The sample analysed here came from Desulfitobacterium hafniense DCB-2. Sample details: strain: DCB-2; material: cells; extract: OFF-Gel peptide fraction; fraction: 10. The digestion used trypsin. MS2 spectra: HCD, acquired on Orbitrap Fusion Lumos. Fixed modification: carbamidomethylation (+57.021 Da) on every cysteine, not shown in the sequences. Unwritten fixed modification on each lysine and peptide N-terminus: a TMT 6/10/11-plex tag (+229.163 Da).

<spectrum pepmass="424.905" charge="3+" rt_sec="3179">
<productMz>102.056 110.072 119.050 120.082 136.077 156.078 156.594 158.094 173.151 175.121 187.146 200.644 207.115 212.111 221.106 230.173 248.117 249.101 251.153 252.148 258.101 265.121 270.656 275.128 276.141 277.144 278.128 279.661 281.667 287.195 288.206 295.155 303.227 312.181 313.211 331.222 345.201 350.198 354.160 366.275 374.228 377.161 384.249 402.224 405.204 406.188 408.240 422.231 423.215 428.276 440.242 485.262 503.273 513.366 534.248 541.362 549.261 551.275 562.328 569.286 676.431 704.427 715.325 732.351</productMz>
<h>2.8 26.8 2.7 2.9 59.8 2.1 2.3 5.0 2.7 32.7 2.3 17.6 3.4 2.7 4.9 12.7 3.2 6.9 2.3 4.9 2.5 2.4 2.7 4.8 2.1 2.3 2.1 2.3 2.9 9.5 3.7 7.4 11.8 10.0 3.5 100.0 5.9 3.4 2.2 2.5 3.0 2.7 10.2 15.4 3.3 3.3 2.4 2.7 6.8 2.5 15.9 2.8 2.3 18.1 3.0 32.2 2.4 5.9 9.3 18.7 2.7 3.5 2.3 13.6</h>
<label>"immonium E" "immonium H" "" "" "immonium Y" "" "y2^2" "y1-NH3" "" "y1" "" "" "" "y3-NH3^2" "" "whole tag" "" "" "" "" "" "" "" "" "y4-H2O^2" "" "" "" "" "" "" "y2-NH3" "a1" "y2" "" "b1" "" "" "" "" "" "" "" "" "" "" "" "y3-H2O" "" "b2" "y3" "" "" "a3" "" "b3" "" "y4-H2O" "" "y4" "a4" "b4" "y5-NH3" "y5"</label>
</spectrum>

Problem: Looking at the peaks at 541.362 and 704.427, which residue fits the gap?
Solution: The residue matching the gap of 163.065 is tyrosine (Y), residue mass 163.063.

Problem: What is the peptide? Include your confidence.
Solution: TPLYEQHR
How sure: 99%

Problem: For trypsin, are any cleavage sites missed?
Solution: No, none.

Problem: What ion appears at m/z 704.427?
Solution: Peak at m/z 704.427, assigned b4: the first 4 residues (TPLY), charge 1+.

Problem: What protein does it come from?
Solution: Aminomethyltransferase (gcvT, B8FT33), residues 7 to 14.